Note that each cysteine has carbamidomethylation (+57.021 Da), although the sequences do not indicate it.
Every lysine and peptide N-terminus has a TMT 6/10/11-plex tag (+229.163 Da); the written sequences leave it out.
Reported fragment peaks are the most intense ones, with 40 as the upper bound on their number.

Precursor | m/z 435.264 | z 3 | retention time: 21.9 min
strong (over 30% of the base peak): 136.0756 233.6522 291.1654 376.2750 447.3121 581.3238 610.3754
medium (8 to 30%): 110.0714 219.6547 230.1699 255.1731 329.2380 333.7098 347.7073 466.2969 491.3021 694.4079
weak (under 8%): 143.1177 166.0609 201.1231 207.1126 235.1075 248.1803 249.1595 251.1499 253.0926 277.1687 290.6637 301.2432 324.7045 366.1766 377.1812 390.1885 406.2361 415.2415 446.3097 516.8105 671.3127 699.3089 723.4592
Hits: {"VHDLYAK": "99%"}
Chemical formula: C55[13C]8H100N12[15N]2O15 | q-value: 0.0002 | Species: Oceanidesulfovibrio marinus | Precursor neutral mass: 1302.770 Da | Residues whose order the peaks leave open: none
Labelled peaks: immonium H = 110.07 | immonium Y = 136.08 | internal-YA-CO = 207.11 | intact tag = 230.17 | b2^2 = 233.65 | internal-YA = 235.11 | internal-HD = 253.09 | b3^2 = 291.17 | a1 = 301.24 | b1 = 329.24 | b4^2 = 347.71 | internal-HDL = 366.18 | y1 = 376.28 | y2 = 447.31 | b2 = 466.30 | b3 = 581.32 | y3 = 610.38 | b4 = 694.41 | y4 = 723.46

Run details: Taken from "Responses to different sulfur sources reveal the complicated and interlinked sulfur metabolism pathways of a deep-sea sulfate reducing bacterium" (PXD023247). Species: Oceanidesulfovibrio marinus. Sample conditions: run type: fraction series; strain: CS1; material: cells. The digest was prepared with trypsin. Instrument = Q Exactive Plus; fragmentation = HCD.